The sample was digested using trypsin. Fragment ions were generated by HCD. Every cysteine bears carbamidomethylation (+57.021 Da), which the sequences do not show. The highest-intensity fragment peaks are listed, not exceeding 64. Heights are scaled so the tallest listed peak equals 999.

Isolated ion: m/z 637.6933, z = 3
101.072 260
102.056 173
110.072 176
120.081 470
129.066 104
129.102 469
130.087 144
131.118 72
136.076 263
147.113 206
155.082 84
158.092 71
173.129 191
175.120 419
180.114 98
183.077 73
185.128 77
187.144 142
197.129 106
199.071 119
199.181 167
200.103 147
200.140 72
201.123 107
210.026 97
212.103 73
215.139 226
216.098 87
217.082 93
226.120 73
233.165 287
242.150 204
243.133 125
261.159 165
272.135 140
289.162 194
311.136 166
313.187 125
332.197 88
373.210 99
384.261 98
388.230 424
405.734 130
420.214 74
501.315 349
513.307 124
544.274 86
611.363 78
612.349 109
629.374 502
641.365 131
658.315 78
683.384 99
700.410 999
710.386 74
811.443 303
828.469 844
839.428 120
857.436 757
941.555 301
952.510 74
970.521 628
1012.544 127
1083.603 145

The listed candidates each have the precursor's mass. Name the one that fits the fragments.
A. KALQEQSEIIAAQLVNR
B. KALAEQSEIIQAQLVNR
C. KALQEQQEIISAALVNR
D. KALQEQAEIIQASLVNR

Pick B, KALAEQSEIIQAQLVNR. The counts of b and y ions that match are 7 for A, 15 for B, 5 for C and 5 for D.

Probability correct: 0.99
Fragment matches: 101.072 Q immonium | 102.056 E immonium | 158.092 y1-NH3 | 175.120 y1 | 185.128 int(AL) | 199.071 int(SE-H2O) | 200.103 int(QA) | 200.140 b2 | 215.139 int(EI-CO) | 216.098 int(QS) | 217.082 int(SE) | 242.150 int(IQ) | 243.133 int(EI) | 272.135 y2-NH3 | 289.162 y2 | 313.187 int(IQA) | 384.261 b4 | 388.230 y3 | 420.214 b8-H2O++ | 501.315 y4 | 513.307 b5 | 612.349 y5-NH3 | 629.374 y5 | 641.365 b6 | 683.384 y6-NH3 | 700.410 y6 | 710.386 b7-H2O | 811.443 y7-NH3 | 828.469 y7 | 839.428 b8-H2O | 857.436 b8 | 941.555 y8 | 952.510 b9-H2O | 970.521 b9 | 1083.603 b10